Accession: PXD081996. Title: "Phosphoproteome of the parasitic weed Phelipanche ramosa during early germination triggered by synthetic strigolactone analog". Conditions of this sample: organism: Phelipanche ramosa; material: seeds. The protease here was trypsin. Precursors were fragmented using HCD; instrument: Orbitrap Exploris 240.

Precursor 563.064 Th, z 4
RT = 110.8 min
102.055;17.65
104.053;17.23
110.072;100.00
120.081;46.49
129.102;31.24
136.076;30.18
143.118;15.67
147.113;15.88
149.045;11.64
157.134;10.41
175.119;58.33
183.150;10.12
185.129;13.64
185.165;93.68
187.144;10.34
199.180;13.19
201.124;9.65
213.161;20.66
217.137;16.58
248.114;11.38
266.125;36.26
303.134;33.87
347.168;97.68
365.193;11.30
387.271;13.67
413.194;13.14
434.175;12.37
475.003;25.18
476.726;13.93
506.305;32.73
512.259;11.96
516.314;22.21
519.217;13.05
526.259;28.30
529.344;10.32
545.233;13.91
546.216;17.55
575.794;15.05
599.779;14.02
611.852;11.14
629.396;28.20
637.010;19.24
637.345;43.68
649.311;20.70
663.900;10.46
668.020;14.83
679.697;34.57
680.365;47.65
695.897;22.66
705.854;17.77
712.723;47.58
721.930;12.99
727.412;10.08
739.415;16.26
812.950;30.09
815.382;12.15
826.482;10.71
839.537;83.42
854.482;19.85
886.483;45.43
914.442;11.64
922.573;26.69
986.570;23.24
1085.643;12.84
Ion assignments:
immonium E	102.055
immonium M	104.053
immonium H	110.072
immonium F	120.081
y1	175.119
a2	185.165
b2	213.161
internal GAH	266.125
internal VGAH	365.193
y3	387.271
internal GAHF	413.194
y4	516.314
y10^2+	611.852
y5	629.396
y16^3+	637.010
y16^3+ M+1	637.345
internal PAHVM[Oxidation]P	649.311
y12-64^2+	663.900
y18^3+	679.697
y12^2+	695.897
b13^2+	705.854
y19^3+	712.723
y13^2+	739.415
y14^2+	812.950
y7	839.537
y15-64^2+	854.482
y15^2+	886.483
y8-64	922.573
y8	986.570
y9	1085.643
Plausible peptides:
1. IVGAHFFSPAHVM[Oxidation]PLLEIVR: very high, 99%
Modified residues: oxidation on M13 | Elemental formula: C106H165N27O25S | Matched intensity: 59% | Order not shown by the fragments: G3-A4, P9-A10, P14-L15, I18-V19